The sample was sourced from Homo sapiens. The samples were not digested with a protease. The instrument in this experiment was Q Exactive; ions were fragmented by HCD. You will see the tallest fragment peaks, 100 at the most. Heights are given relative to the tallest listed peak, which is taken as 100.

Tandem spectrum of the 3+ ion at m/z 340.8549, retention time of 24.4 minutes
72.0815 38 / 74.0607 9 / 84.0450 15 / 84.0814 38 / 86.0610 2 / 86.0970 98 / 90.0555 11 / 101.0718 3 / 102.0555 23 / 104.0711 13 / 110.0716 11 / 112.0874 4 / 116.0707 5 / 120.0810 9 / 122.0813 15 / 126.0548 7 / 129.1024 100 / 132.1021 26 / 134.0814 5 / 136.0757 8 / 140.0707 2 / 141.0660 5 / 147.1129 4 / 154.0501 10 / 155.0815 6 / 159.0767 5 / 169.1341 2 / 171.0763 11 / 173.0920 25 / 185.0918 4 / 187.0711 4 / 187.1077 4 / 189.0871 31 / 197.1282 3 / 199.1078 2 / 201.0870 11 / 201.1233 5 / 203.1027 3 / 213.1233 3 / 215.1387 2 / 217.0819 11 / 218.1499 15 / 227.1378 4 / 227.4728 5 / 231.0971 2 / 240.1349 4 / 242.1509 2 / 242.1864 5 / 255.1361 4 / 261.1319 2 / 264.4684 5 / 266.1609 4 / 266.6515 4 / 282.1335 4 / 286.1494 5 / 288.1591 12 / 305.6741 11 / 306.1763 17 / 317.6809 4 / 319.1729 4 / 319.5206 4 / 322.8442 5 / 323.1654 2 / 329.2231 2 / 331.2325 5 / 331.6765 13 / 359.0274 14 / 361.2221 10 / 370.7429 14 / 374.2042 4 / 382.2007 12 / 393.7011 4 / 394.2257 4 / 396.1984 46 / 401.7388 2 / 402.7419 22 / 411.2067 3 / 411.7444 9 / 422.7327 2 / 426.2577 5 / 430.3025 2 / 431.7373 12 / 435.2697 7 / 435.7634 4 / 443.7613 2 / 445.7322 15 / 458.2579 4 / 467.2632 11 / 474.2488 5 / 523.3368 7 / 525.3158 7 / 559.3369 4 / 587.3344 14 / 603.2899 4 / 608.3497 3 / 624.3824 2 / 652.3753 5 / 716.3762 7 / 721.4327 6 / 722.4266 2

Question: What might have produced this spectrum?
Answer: SEM[+15.9949]RAVIKA
Assignment confidence: very strong

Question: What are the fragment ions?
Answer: imm V 72.0815; imm E-H2O 84.0450; imm K-NH3 84.0814; imm L/I 86.0970; y1 90.0555; imm E 102.0555; imm R-NH3 112.0874; a2 189.0871; y2-NH3 201.1233; b2 217.0819; y2 218.1499; prec-CH4SO 3+ 319.5206; y6 2+ 329.2231; y3 331.2325; y7-CH4SO 2+ 370.7429; y7-NH3 2+ 394.2257; y7 2+ 402.7419; y4 430.3025; y8-H2O 2+ 458.2579; y8 2+ 467.2632; internal M[+15.9949]RAV 474.2488

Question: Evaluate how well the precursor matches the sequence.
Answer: Taking 340.8551 as the calculated m/z, the error equals -0.5 ppm.

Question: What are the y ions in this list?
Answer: y1, y2, y3, y4, y6, y7 and y8.

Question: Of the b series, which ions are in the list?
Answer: b2.

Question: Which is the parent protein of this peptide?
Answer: Protein polybromo-1 (PBRM1, Q86U86), residues 1391 to 1399.